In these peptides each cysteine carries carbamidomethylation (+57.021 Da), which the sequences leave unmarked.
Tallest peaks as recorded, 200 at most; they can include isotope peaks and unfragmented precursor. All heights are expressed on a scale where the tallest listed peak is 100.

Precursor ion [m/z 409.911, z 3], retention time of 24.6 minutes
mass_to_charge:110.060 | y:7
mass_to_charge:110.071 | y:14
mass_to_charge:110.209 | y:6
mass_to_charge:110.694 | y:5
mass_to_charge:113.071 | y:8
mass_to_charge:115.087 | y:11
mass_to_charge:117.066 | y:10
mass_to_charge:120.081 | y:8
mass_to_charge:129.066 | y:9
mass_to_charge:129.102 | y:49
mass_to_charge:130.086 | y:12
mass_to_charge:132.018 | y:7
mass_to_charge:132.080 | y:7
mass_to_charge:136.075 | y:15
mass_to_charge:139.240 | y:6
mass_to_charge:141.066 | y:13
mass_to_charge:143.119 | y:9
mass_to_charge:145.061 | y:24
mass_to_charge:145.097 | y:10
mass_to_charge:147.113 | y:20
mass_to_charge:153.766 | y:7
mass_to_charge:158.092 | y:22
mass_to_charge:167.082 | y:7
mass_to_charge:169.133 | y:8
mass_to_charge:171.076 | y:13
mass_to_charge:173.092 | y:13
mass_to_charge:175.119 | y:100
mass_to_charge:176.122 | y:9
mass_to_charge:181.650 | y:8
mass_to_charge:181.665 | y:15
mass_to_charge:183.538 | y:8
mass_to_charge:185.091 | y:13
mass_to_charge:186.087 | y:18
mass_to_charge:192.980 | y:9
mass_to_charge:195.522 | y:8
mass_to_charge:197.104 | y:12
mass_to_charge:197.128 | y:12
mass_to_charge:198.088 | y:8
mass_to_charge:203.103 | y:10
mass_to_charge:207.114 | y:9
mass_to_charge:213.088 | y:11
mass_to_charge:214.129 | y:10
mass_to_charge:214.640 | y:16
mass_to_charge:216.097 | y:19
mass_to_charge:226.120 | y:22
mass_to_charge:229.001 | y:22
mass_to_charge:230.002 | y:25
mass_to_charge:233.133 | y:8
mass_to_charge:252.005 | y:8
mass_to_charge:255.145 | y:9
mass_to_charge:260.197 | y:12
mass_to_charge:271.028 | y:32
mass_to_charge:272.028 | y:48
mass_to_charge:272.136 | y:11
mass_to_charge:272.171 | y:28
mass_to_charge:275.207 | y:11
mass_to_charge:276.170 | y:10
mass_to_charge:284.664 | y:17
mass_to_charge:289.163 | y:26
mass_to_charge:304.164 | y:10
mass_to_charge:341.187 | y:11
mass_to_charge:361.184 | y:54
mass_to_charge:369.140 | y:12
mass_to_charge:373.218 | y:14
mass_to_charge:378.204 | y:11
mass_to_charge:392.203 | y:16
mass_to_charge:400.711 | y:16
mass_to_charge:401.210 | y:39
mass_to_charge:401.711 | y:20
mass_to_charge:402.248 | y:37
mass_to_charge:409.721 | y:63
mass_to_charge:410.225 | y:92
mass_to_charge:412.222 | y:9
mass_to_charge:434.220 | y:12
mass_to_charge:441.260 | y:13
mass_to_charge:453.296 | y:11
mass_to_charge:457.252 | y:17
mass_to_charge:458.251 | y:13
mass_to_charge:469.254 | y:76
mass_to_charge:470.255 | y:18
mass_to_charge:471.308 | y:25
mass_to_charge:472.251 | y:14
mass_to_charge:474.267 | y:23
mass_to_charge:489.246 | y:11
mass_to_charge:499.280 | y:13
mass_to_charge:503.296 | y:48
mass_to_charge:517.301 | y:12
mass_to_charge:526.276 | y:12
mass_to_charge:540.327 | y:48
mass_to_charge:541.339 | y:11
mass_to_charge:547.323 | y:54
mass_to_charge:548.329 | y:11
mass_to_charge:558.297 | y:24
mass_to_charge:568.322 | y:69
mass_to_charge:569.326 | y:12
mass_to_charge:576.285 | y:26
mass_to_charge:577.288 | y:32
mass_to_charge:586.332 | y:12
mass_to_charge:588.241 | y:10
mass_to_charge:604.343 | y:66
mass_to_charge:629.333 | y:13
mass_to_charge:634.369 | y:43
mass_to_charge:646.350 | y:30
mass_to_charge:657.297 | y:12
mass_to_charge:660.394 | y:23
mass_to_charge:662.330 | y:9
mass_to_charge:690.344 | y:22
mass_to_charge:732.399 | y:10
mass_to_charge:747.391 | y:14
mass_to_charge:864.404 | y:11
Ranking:
1. RGPTGVIGTNKK: 0.99
Modified residues: none
Matched intensity: 23%
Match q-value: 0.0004
Marked peaks: y1 = 147.113; y2 = 275.207; y5 = 547.323; y6 = 660.394; b2 = 214.129; b4 = 412.222; b5 = 469.254; b6 = 568.322; b6++ = 284.664; y1-H2O = 129.102; y1-NH3 = 130.086; y10-NH3++ = 499.280; b2-NH3 = 197.104; b5-H2O++ = 226.120; a5 = 441.260; a6 = 540.327; b5 isotope = 470.255; y5 isotope = 548.329; b6 isotope = 569.326
Another precursor seems to contribute: SGATTLGGR (2+, m/z 410.22): b2 = 145.061; y1 = 175.119; b3 = 216.097; y3 = 289.163; y4 = 402.248; y5 = 503.296; y6 = 604.343; y8 = 732.399

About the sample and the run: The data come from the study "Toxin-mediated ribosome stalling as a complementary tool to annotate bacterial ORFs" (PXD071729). Derived from Mycobacterium tuberculosis H37Rv. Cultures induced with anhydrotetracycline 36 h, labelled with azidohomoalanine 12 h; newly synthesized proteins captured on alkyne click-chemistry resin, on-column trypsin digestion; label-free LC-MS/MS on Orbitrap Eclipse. Protease for the digest: trypsin. MS instrument: Orbitrap Eclipse.